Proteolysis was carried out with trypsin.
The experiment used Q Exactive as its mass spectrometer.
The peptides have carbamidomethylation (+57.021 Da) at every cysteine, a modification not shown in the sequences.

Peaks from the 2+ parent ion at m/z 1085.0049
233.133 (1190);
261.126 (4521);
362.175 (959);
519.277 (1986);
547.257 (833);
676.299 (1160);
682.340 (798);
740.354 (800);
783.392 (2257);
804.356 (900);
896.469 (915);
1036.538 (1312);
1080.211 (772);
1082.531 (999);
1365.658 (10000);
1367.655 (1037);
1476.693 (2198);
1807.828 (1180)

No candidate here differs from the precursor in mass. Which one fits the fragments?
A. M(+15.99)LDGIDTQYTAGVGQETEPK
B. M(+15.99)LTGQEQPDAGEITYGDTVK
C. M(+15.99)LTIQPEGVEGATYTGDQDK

The answer is B. Matches among the b and y ions: 1 for A, 12 for B and 3 for C.

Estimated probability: 99%
Assigned peaks: y5 519.277, y6 682.340, y7 783.392, y8 896.469, y10 1082.531, y13 1365.658, y17 1807.828, b2 261.126, b3 362.175, b5 547.257, b6 676.299, b7 804.356, y14-17 1476.693, b7-64 740.354, a2 233.133